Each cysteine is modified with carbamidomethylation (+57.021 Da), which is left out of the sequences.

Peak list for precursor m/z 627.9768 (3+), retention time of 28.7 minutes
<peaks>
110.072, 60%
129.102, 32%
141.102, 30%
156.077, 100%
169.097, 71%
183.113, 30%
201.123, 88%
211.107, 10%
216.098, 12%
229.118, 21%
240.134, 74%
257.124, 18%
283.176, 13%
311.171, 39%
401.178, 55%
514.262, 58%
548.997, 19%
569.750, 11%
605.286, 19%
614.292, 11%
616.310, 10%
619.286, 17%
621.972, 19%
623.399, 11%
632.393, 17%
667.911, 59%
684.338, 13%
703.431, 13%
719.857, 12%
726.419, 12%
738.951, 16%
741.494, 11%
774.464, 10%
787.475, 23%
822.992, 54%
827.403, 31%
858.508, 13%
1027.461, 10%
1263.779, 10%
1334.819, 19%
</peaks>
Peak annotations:
mz,ion
110.072,imm. H
156.077,y1
201.123,a2
211.107,b2-H2O
216.098,int. SQ
229.118,b2
257.124,y2
401.178,y4
514.262,y5
569.750,b10-H2O++
619.286,b11-H2O++
621.972,p-H2O+++
684.338,y12++
719.857,y13++
726.419,y7
827.403,y15++
1027.461,b9
Peptide call: EVSQAHKSCEVIIGSTH (prob. 0.99)
Modifications: only the fixed ones
Molecular formula: C78H128N24O28S
Mass error: +1.9 ppm
Intensity explained: 48%
Cleavages seen: 9 of 16
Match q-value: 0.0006
Protein: Syntaxin-binding protein 3 (STXBP3, O00186)
Species: Homo sapiens
Measured neutral mass: 1880.909 Da
Termini: one end was not made by the enzyme

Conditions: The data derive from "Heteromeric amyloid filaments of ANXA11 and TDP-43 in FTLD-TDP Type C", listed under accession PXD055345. Material from Homo sapiens was analysed. Sample conditions: material: prefrontal cortex, sarkosyl-insoluble filament extract; clinical group: FTLD-TDP type C; extract: sarkosyl-insoluble, chymotrypsin digest; fraction: 2. The protease used was chymotrypsin. Setup: Q Exactive Plus, HCD.